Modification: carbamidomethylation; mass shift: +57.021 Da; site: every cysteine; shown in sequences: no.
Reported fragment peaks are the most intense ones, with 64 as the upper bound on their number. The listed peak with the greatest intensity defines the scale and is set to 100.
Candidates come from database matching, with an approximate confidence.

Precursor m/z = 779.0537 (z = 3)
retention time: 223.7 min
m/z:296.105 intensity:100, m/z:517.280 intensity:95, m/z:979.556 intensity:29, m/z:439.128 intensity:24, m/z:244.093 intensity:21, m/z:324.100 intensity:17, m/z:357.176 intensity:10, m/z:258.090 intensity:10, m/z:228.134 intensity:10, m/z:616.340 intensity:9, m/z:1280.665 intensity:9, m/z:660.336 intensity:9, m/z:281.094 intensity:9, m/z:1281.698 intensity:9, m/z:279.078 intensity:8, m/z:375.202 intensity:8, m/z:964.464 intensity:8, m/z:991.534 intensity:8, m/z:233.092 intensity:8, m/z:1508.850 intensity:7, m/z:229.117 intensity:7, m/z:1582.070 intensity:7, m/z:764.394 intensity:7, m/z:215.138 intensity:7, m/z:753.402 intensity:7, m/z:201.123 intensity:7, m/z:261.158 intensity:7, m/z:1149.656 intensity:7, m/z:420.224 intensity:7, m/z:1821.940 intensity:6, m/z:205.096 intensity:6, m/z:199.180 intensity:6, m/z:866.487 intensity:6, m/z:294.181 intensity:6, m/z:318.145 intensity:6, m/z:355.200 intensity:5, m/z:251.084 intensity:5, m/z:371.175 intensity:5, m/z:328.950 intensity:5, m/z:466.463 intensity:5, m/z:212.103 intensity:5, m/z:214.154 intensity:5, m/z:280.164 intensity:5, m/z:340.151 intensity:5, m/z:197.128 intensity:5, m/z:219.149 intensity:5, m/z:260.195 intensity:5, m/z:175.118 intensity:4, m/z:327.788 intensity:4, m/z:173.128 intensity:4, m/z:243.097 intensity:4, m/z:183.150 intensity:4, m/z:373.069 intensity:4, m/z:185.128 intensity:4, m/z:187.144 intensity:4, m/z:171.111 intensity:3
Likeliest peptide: CYDQLFVQWDLLHVPCLK isolated at M+1 - high
Modifications: only the fixed ones | Calculated monoisotopic mass: 2333.1337 Da | Cleavages seen: 10 of 17 | Observed mass: 2334.139 Da (M+1 peak) | Stretches of unproven order: C1-Y2, Q4-Q8, W9-D10, L17-K18
Ion assignments: 296.105 [a2], 517.280 [y4], 979.556 [y8], 439.128 [b3], 244.093 [internal DQ], 324.100 [b2], 357.176 [internal DQL], 258.090 [internal PC], 228.134 [internal VQ], 616.340 [y5], 1280.665 [y10], 375.202 [internal FVQ], 229.117 [internal DL], 753.402 [y6], 201.123 [internal DL-28], 261.158 [internal LF], 420.224 [y3], 866.487 [y7], 371.175 [internal PCL], 197.128 [internal VP], 260.195 [y2]

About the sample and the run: Organism(s): Homo sapiens. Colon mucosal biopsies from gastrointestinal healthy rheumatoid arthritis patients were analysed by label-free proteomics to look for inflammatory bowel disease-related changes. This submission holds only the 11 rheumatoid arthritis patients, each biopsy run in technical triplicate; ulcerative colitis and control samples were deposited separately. The sample: material: colon mucosa biopsy; clinical group: rheumatoid arthritis, gastrointestinal healthy; method: label-free LC-MS/MS, Q Exactive Plus, positive DDA. Digestion protease: trypsin. Precursor fragmentation: HCD.